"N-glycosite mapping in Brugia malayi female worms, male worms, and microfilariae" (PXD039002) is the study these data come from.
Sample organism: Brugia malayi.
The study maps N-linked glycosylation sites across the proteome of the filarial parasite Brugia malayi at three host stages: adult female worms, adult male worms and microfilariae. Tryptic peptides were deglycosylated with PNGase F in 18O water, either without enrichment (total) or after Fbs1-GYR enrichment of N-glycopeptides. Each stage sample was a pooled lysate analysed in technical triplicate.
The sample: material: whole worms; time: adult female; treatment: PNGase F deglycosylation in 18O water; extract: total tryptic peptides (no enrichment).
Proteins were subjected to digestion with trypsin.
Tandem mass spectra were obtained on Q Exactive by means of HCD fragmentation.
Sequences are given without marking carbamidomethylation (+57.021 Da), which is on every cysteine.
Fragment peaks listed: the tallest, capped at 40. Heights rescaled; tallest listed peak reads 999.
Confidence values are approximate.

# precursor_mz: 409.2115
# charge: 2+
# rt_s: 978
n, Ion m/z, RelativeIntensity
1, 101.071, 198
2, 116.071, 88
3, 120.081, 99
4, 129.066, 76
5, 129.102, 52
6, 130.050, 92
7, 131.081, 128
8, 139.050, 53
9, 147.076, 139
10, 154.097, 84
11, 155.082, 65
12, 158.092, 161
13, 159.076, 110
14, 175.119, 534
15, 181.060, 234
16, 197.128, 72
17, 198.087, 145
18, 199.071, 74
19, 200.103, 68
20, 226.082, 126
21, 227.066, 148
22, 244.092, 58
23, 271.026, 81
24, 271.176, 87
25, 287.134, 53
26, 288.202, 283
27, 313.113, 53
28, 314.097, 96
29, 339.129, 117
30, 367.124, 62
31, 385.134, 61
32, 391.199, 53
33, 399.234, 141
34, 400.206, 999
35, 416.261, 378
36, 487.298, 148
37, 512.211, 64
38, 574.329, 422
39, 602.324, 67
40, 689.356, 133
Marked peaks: 175.119 = y1, 288.202 = y2, 416.261 = y3, 487.298 = y4, 574.329 = y5, 689.356 = y6, 244.092 = b2, 158.092 = y1-NH3, 271.176 = y2-NH3, 399.234 = y3-NH3, 226.082 = b2-H2O, 227.066 = b2-NH3, 313.113 = b3-H2O, 314.097 = b3-NH3, 385.134 = b4-NH3, 512.211 = b5-H2O, 101.071 = a1, 400.206 = prec-H2O++, 131.081 = internal-SA-CO, 159.076 = internal-SA, 200.103 = internal-AQ, 287.134 = internal-SAQ
Peptide call: QDSAQIR
Confidence in the match: 99%
Molecular formula: C32H56N12O13
Share of listed intensity explained: 73%
Bonds covered: 6 of 6
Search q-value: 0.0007
Order not shown by the fragments: none